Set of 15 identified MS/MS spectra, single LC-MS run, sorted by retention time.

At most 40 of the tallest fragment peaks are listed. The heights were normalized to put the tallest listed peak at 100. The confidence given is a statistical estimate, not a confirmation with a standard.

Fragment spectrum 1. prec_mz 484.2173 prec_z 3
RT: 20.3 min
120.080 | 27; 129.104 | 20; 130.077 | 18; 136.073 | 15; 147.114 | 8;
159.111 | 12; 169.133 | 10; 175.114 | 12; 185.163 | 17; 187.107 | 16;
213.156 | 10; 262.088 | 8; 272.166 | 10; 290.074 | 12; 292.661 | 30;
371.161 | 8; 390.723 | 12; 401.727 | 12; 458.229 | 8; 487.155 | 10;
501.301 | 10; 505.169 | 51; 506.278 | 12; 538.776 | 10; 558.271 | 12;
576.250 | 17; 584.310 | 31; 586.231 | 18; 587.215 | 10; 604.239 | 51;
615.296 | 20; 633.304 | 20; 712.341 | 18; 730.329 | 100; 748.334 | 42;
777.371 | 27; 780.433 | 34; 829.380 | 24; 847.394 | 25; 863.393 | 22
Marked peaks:
ion	m/z
y(5)	633.304
y(6) +D	748.334
y(7) +V	847.394
b(4)	505.169
b(5) +V	604.239
y(4)-H2O	558.271
y(5)-H2O	615.296
y(6)-H2O	730.329
y(7)-H2O	829.380
b(4)-H2O	487.155
b(5)-H2O	586.231
b(5)-NH3	587.215
a(2)	262.088
Top hit: C[Carbamidomethyl]ESQVVDGTNWR, 0.90
Bond coverage: 4 of 11
From protein: Cysteine proteinase inhibitor 5-like (E6C27_scaffold529G00310, A0A5A7TBL3)
Species: Cucumis melo
Precursor neutral mass: 1449.630 Da
Order not shown by the fragments: C1-Q4, G8-R12

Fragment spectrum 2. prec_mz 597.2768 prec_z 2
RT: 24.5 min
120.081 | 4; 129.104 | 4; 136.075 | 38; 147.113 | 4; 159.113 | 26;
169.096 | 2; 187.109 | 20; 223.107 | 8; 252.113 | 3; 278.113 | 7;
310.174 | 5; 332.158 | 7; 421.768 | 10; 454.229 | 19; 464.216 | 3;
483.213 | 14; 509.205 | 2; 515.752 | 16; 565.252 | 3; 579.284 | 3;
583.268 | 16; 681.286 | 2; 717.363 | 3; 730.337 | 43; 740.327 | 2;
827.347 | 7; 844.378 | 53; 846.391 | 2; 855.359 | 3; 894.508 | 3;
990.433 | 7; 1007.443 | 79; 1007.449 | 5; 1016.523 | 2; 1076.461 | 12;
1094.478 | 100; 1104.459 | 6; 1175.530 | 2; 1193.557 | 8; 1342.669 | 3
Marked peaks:
ion	m/z
y(1) +K	147.113
y(2) +Y	310.174
y(4) +GS	454.229
y(5) +E	583.268
y(6) +F	730.337
y(7) +N	844.378
y(8) +Y	1007.449
y(9) +S	1094.478
b(2) +VS	187.109
b(4) +YN	464.216
b(6) +FE	740.327
y(1)-H2O	129.104
y(5)-H2O	565.252
y(7)-NH3	827.347
y(8)-NH3	990.433
y(9)-H2O	1076.461
b(2)-H2O	169.096
b(3)-H2O	332.158
a(2)	159.113
internal-YN	278.113
immonium F	120.081
immonium Y	136.075
Top hit: VSYNFEGSYK, 0.99
Bond coverage: 8 of 9
From protein: Agglutinin domain-containing protein (E5676_scaffold266G001160, A0A5D3DLV4)
Species: Cucumis melo
Precursor neutral mass: 1192.539 Da
Order not shown by the fragments: G7-S8

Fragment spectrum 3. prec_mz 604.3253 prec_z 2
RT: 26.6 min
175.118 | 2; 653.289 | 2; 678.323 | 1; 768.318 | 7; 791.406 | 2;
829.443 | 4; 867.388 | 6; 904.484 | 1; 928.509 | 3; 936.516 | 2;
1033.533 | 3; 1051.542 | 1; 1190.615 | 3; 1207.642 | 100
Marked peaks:
ion	m/z
y(1) +R	175.118
y(8)	936.516
y(9) +D	1051.542
b(6)	678.323
b(7) +I	791.406
b(8) +L	904.484
b(9) +E	1033.533
precursor	1207.642
Top hit: RDFSTAILER, 0.90
Bond coverage: 6 of 9
Precursor neutral mass: 1206.636 Da
Order not shown by the fragments: F3-A6

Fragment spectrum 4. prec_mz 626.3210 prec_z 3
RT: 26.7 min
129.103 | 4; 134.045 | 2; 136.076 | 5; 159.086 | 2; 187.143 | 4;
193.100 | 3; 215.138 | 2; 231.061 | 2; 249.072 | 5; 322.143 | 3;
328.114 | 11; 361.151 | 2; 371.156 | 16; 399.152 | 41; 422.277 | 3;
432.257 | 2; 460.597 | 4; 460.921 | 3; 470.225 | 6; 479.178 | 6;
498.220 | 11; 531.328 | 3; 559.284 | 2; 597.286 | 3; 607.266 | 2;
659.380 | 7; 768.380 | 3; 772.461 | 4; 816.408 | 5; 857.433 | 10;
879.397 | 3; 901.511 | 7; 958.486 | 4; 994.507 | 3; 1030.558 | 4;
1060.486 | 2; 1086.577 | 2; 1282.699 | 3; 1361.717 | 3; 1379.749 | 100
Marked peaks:
ion	m/z
y(9)	857.433
y(10) +T	958.486
y(11) +K	1086.577
y(13) +PV	1282.699
y(14) +P	1379.749
b(3) +[Gln->pyro-Glu]-QTD	328.114
b(4) +A	399.152
b(5) +V	498.220
y(1)-H2O	129.103
a(4)	371.156
a(5)	470.225
internal-PPVK	422.277
Top hit: [Gln->pyro-Glu]-QTDAVPPVKTPEEAAAAAK, 0.90
Bond coverage: 7 of 18
Precursor neutral mass: 1875.941 Da
Order not shown by the fragments: Q1-D3, P7-V8, P11-K19

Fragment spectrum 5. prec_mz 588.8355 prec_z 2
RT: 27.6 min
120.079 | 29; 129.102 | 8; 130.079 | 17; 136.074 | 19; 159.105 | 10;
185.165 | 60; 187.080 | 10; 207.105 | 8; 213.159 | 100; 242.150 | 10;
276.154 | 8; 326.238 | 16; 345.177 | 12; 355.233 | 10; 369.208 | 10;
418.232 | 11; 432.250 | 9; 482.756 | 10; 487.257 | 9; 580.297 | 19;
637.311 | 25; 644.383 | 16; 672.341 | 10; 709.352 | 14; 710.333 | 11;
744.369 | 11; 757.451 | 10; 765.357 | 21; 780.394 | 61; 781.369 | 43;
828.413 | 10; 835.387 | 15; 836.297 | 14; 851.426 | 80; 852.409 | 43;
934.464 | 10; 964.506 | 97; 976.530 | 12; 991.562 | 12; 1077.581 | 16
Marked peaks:
ion	m/z
y(6)	709.352
y(7) +A	780.394
y(8) +A	851.426
y(9) +I	964.506
y(9)++	482.756
y(10) +L	1077.581
b(2) +VL	213.159
b(3) +I	326.238
y(1)-H2O	129.102
a(2)	185.165
immonium Y	136.074
Top hit: VLIAAEYNGVK, 0.99
Bond coverage: 5 of 10
Precursor neutral mass: 1175.656 Da
Order not shown by the fragments: E6-K11

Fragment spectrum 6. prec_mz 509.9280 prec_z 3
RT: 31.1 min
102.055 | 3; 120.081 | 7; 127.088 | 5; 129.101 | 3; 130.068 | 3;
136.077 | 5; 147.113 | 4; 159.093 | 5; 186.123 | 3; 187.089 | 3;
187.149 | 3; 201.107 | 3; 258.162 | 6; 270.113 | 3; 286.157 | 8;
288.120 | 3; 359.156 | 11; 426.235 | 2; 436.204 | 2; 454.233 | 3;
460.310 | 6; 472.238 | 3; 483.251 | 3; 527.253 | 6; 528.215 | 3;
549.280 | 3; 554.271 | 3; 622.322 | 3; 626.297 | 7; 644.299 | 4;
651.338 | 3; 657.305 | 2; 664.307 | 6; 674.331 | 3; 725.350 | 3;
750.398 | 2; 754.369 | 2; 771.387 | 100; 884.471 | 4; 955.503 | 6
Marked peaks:
ion	m/z
y(5)	674.331
y(6) +P	771.387
y(7) +I	884.471
y(8) +A	955.503
b(2) +VW	286.157
b(6)	644.299
y(5)-NH3	657.305
y(6)-NH3	754.369
b(6)-H2O	626.297
a(2)	258.162
internal-GTE	288.120
internal-GTEA	359.156
immonium E	102.055
immonium F	120.081
immonium W	159.093
Top hit: VWGTEAIPFTHNR, 0.90
Bond coverage: 5 of 12
From protein: Protein SIEVE ELEMENT OCCLUSION B-like (E5676_scaffold216G001780, A0A5A7UNM6)
Species: Cucumis melo
Precursor neutral mass: 1526.762 Da
Order not shown by the fragments: V1-W2, G3-E5, F9-R13

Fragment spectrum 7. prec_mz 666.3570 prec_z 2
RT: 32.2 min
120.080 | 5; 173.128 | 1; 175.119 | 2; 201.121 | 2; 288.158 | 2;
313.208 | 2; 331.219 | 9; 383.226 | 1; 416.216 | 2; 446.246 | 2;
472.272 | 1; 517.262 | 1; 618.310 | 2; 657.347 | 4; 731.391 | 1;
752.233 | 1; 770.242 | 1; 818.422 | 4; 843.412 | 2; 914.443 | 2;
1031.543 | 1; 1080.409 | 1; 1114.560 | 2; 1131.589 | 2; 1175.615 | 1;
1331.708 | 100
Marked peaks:
ion	m/z
y(1) +R	175.119
y(2) +R	331.219
y(3) +D	446.246
y(9)	1131.589
b(2) +SL	201.121
b(3) +S	288.158
b(5) +IA	472.272
y(2)-H2O	313.208
y(6)-NH3	843.412
y(7)-NH3	914.443
y(9)-NH3	1114.560
b(4)-H2O	383.226
a(2)	173.128
precursor-H2O++	657.347
precursor	1331.708
Top hit: SLSIAWIDDRR, 0.99
Bond coverage: 6 of 10
From protein: Protein PHLOEM PROTEIN 2-LIKE A1-like (E5676_scaffold1317G00730, A0A5D3BZV6)
Species: Cucumis melo
Precursor neutral mass: 1330.699 Da
Order not shown by the fragments: S1-L2, I4-A5, W6-D8

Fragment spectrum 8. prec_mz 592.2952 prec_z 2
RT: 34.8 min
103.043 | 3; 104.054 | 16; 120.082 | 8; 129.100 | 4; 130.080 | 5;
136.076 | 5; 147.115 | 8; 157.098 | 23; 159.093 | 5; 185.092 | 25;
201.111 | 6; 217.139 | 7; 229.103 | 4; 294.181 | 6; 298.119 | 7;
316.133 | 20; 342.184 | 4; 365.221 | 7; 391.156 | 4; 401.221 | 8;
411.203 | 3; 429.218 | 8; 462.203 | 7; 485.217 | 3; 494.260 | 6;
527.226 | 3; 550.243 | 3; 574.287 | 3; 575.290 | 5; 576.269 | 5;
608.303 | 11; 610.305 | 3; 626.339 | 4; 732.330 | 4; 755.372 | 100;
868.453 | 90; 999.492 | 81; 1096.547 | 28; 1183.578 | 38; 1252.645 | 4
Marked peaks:
ion	m/z
y(1) +K	147.115
y(2) +F	294.181
y(3) +A	365.221
y(4) +E	494.260
y(5) +N	608.303
y(6) +F	755.372
y(7) +L	868.453
y(8) +M	999.492
y(9) +P	1096.547
b(2) +SP	185.092
b(3) +M	316.133
b(4) +L	429.218
b(3)-H2O	298.119
b(4)-H2O	411.203
a(2)	157.098
a(4)	401.221
precursor	1183.578
internal-PML	342.184
immonium M	104.054
immonium F	120.082
Top hit: SPMLFNEAFK, 0.99
Bond coverage: 9 of 9
Precursor neutral mass: 1182.576 Da
Order not shown by the fragments: none

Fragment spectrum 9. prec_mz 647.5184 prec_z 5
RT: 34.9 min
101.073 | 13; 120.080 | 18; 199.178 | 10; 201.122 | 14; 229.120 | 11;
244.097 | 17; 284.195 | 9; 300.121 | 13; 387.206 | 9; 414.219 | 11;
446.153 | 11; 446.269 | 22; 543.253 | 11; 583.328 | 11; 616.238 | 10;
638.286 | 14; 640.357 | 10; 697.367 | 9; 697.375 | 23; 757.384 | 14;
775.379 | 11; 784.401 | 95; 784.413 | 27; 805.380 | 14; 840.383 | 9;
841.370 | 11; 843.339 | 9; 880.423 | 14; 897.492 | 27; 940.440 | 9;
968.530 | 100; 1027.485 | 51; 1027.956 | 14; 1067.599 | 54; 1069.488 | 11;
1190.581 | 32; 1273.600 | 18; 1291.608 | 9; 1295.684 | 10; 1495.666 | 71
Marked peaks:
ion	m/z
y(4)	446.269
y(5) +H	583.328
y(6) +G	640.357
y(7) +G	697.375
y(8) +S	784.401
y(9) +L	897.492
y(10) +A	968.530
y(11) +V	1067.599
y(13) +DI	1295.684
b(8)	880.423
b(9) +F	1027.485
b(10) +Y	1190.581
b(11) +T	1291.608
b(13) +M[Oxidation]G	1495.666
b(11)-H2O	1273.600
internal-LS	201.122
internal-DI	229.120
internal-IVA	284.195
internal-SDQD	446.153
immonium Q	101.073
immonium F	120.080
Top hit: GSDHLRDVFYTM[Oxidation]GLSDQDIVALSGGHTLGR, 0.90
Bond coverage: 14 of 29
From protein: L-ascorbate peroxidase (E5676_scaffold968G00160, A0A5A7T916)
Species: Cucumis melo
Precursor neutral mass: 3232.556 Da
Order not shown by the fragments: G1-V8, M12-G13, L14-Q17, D18-I19, T27-R30

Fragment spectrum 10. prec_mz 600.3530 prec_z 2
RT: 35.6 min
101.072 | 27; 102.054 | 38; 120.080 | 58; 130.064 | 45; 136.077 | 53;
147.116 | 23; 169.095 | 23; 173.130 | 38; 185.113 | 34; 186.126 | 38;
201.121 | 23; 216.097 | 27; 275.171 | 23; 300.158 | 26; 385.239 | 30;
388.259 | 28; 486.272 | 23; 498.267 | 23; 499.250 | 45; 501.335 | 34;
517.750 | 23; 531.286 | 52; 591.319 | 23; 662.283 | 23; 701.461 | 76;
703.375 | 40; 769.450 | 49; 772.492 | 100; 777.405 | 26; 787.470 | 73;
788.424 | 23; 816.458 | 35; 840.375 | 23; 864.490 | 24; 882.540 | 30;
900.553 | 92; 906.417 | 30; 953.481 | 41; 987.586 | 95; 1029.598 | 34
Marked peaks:
ion	m/z
y(2) +QK	275.171
y(3) +L	388.259
y(4) +L	501.335
y(6) +SL	701.461
y(7) +A	772.492
y(8) +Q	900.553
y(9) +S	987.586
b(3) +[Acetyl]-AVS	300.158
b(5) +QA	499.250
y(8)-H2O	882.540
immonium Q	101.072
Top hit: [Acetyl]-AVSQASLLLQK, 0.99
Bond coverage: 7 of 10
From protein: Ubiquitin-conjugating enzyme E2 7 (E5676_scaffold710G00150, A0A5D3DEB5)
Species: Cucumis melo
Precursor neutral mass: 1198.691 Da
Order not shown by the fragments: A1-V2, S6-L7, Q10-K11

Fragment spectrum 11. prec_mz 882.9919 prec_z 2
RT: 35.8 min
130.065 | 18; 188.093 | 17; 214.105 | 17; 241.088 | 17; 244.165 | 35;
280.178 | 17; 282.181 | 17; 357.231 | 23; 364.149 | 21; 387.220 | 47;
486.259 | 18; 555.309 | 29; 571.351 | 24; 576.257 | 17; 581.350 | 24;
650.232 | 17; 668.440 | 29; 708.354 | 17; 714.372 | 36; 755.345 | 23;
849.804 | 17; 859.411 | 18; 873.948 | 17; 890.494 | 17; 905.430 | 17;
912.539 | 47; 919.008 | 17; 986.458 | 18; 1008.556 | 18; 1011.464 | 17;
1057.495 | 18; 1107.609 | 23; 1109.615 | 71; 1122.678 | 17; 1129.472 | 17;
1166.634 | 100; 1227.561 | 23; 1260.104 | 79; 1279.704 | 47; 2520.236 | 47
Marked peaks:
ion	m/z
y(2) +PK	244.165
y(6)	668.440
y(10)	1109.615
y(10)++	555.309
y(11) +G	1166.634
y(12) +I	1279.704
b(5)	486.259
b(3)-H2O	282.181
Top hit: VSLGEIGPNETPITIPK, 0.90
Bond coverage: 5 of 16
From protein: Protein PHLOEM PROTEIN 2-LIKE A9-like (E6C27_scaffold110G001140, A0A5A7TIU6)
Species: Cucumis melo
Precursor neutral mass: 1763.969 Da
Order not shown by the fragments: V1-E5, P8-T11, P12-I15, P16-K17

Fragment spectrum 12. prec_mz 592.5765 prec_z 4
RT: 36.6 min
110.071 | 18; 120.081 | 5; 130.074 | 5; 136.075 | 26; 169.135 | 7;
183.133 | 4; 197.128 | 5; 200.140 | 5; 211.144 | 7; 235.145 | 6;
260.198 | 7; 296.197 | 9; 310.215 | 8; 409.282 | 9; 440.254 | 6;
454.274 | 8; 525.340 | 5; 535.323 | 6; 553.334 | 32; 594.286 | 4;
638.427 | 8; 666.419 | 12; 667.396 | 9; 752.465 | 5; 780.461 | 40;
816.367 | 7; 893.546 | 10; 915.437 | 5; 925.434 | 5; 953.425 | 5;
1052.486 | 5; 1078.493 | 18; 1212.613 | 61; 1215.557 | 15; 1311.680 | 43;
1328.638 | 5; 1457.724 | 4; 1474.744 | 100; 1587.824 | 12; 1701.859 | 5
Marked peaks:
ion	m/z
y(2) +LK	260.198
y(4) +GH	454.274
y(10)	1212.613
y(11) +V	1311.680
y(12) +Y	1474.744
y(13) +I	1587.824
y(14) +N	1701.859
b(2) +LP	211.144
b(3) +V	310.215
b(4) +V	409.282
b(6) +SG	553.334
b(7) +L	666.419
b(8) +N	780.461
b(9) +I	893.546
y(12)-NH3	1457.724
b(6)-H2O	535.323
a(6)	525.340
a(7)	638.427
a(8)	752.465
internal-PV-CO	169.135
internal-PV	197.128
internal-PVV	296.197
internal-PVVSG	440.254
immonium H	110.071
immonium F	120.081
immonium Y	136.075
Top hit: LPVVSGLNIYVPRDENFGHLK, 0.98
Bond coverage: 11 of 20
Precursor neutral mass: 2366.277 Da
Order not shown by the fragments: L1-P2, S5-G6, P12-F17, G18-H19, L20-K21

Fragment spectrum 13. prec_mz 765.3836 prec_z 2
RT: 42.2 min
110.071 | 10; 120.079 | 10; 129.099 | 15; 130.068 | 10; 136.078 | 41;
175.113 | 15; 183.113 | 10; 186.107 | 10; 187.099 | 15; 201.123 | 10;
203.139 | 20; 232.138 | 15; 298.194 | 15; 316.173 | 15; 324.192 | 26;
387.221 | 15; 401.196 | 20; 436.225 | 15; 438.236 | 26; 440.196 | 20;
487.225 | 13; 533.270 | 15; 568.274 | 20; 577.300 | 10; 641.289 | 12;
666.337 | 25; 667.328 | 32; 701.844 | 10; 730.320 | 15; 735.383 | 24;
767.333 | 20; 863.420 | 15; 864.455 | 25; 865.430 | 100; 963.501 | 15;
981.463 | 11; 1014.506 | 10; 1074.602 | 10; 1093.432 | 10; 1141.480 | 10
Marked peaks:
ion	m/z
y(2) +GR	232.138
y(4) +GF	436.225
y(7) +EAV	735.383
y(9) +VE	963.501
b(3) +[Gln->pyro-Glu]-QLV	324.192
b(6) +ENV	666.337
immonium F	120.079
Top hit: [Gln->pyro-Glu]-QLVENVEEAVGFGR, 0.90
Bond coverage: 6 of 13
From protein: Phospholipase D (E5676_scaffold655G001730, A0A5D3E0E7)
Species: Cucumis melo
Precursor neutral mass: 1528.753 Da
Order not shown by the fragments: Q1-V3, E4-N5, E8-V10, G11-F12, G13-R14

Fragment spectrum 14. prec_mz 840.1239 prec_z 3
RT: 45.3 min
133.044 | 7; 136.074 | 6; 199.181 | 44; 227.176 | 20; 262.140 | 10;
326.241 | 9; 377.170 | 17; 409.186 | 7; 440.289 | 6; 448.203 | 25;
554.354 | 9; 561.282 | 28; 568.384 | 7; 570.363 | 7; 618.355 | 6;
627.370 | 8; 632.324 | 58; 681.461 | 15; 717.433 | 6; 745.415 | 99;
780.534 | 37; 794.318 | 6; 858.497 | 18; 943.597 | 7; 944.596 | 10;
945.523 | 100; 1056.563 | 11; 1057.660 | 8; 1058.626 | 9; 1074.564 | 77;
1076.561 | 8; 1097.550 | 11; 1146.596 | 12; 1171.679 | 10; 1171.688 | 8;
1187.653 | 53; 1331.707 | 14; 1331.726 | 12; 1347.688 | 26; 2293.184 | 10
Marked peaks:
ion	m/z
y(2) +DK	262.140
y(3) +D	377.170
y(4) +A	448.203
y(5) +L	561.282
y(6) +A	632.324
y(7) +L	745.415
y(8) +I	858.497
y(9) +S	945.523
y(10) +E	1074.564
y(11) +L	1187.653
y(12) +C[Carbamidomethyl]	1347.688
y(20)++	1146.596
b(2) +LL	227.176
b(3) +V	326.241
b(4) +N	440.289
b(5) +K	568.384
b(6) +L	681.461
b(7) +V	780.534
b(8) +Y	943.597
b(9) +N	1057.660
b(10) +N	1171.679
b(11) +C[Carbamidomethyl]	1331.707
y(10)-H2O	1056.563
a(2)	199.181
immonium C(cam)	133.044
immonium Y	136.074
Top hit: LLVNKLVYNNC[Carbamidomethyl]LESILALADDK, 0.99
Bond coverage: 19 of 21
From protein: Dimeric phloem specific lectin PP2 (E5676_scaffold302G00020, A0A5D3CK31)
Species: Cucumis melo
Precursor neutral mass: 2517.350 Da
Order not shown by the fragments: D21-K22

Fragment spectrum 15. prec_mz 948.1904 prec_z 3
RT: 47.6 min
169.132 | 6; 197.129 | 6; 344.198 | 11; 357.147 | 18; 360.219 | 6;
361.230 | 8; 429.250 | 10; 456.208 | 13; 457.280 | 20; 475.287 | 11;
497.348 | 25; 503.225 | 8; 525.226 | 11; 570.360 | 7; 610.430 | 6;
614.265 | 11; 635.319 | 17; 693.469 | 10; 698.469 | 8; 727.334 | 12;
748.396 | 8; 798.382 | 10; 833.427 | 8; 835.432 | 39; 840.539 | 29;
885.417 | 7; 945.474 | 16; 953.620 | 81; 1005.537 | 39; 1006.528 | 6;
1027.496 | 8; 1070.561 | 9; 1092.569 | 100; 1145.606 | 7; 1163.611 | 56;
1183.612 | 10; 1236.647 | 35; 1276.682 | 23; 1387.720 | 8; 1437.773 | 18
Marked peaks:
ion	m/z
y(5)	475.287
y(6) +C[Carbamidomethyl]	635.319
y(7) +L	748.396
y(8) +S	835.432
y(10) +GI	1005.537
y(11) +S	1092.569
y(12) +A	1163.611
y(13) +L	1276.682
y(18)++	945.474
b(5)	497.348
b(7) +PV	693.469
b(8) +F	840.539
b(9) +L	953.620
y(5)-H2O	457.280
y(12)-H2O	1145.606
y(14)-NH3	1387.720
internal-PV-CO	169.132
internal-PV	197.129
internal-PVF	344.198
Top hit: AALKLPVFLPLC[Carbamidomethyl]DQLASGISLC[Carbamidomethyl]GGTIK, 0.90
Bond coverage: 12 of 26
From protein: Dimeric phloem specific lectin PP2 (E5676_scaffold302G00020, A0A5D3CK31)
Species: Cucumis melo
Precursor neutral mass: 2841.549 Da
Order not shown by the fragments: A1-L5, P6-V7, P10-Q14, G18-I19, G23-K27

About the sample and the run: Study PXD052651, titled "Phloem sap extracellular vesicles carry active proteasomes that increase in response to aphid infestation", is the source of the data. Sample organism: Cucumis melo var. momordica. Conditions of this sample: material: phloem sap extracellular vesicles. Cleaved with trypsin. MS/MS acquired on TripleTOF 5600.